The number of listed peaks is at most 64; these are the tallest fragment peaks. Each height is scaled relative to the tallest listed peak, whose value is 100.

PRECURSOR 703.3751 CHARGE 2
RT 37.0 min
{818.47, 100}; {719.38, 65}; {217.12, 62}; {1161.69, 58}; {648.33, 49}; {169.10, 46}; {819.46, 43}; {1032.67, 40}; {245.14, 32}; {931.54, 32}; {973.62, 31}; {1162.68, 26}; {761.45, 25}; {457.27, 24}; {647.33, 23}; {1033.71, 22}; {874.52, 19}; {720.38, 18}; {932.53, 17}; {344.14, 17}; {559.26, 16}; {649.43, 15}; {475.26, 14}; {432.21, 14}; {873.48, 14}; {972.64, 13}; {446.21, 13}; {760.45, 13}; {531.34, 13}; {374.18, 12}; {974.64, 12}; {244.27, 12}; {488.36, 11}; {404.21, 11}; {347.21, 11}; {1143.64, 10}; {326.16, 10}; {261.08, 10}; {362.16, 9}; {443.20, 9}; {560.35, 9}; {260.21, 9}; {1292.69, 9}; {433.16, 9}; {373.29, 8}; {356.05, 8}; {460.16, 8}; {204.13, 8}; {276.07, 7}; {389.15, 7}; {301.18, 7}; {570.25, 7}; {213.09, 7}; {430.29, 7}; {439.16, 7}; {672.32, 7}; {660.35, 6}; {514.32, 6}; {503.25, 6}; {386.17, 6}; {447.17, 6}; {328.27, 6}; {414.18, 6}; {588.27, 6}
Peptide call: LMETIVAC[Carbamidomethyl]DIIK
Reliability: high
Calculated mass: 1404.7357 Da
Error: -0.0 ppm
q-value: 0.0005
Matched peaks: y7 (818.47); y6 (719.38); a2 (217.12); y10 (1161.69); y5 (648.33); y7 M+1 (819.46); y9 (1032.67); b2 (245.14); y8 (931.54); y10 M+1 (1162.68); b4-H2O (457.27); y11++ (647.33); y9 M+1 (1033.71); y6 M+1 (720.38); y8 M+1 (932.53); y5 M+1 (649.43); b4 (475.26); b3 (374.18); y4 (488.36); y10-H2O (1143.64); y2 (260.21); y11 (1292.69); y3 (373.29); b3-H2O (356.05); b5-H2O (570.25); b5 (588.27)

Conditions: Experimental condition: organism: enrichment culture (Acetobacterium wieringae and Comamonas sp.); material: cells; medium: H2/bicarbonate minimal medium; treatment: isoprene; time: 10 days. The peptides come from proteins digested with trypsin. Measured on Orbitrap Fusion Lumos (HCD). Fragments were measured at unit resolution, so match them within 0.5 m/z.